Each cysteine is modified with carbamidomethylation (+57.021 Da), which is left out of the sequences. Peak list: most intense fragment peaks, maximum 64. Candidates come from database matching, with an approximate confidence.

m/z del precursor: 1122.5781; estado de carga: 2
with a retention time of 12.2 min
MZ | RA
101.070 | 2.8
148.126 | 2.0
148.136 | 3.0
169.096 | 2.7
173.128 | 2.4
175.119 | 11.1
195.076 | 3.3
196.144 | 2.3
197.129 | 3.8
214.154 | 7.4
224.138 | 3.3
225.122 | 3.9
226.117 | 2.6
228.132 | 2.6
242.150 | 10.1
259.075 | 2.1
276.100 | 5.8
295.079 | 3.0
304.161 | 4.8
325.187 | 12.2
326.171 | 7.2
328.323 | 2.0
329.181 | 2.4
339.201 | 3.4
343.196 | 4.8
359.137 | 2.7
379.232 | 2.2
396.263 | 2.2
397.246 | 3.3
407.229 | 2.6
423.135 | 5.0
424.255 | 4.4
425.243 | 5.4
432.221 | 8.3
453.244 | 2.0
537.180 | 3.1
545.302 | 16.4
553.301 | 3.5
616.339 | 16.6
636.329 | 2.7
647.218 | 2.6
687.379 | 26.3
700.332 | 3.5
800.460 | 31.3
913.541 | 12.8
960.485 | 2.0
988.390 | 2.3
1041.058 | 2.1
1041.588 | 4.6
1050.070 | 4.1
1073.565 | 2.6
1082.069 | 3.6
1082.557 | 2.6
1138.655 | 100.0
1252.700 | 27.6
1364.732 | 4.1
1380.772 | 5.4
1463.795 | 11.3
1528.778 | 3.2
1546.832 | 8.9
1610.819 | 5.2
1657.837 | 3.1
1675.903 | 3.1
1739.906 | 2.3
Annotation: y1 +R (175.12), y2 +E (304.16), y3 +Q (432.22), y4 +L (545.30), y5 +A (616.34), y6 +A (687.38), y7 +L (800.46), y8 +I (913.54), y10 +PQ (1138.66), y11 +N (1252.70), b2 +QL (242.15), b3 +T (343.20), y13-CH4SO (1463.80), y14-CH4SO (1610.82), b2-H2O (224.14), b2-NH3 (225.12), b3-H2O (325.19), b3-NH3 (326.17), b4-H2O (424.26), b4-NH3 (425.24), b5-NH3 (553.30), b6-NH3 (700.33), a1 (101.07), a2 (214.15), internal PQ (226.12), internal VQ (228.13), internal QM(ox) (276.10), internal M(ox)M(ox) (295.08), internal TVQ (329.18), internal PQI (339.20), internal QM(ox)M(ox) (423.14), internal NPQI (453.24), internal M(ox)M(ox)QN (537.18)
Putative IDs:
#1 QLTVQM(ox)M(ox)QNPQILAALQER: 99%
PTMs: oxidation on M6 and oxidation on M7
Theoretical neutral mass: 2243.1402 Da
Mass error: +0.6 ppm
Matched intensity: 79%
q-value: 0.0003
Residues the ladder does not order: Q1-L2, V4-Q8, P10-Q11

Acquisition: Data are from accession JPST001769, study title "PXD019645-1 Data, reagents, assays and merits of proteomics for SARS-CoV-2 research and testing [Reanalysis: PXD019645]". The enzyme used for digestion was trypsin. Source instrument: Orbitrap Fusion Lumos.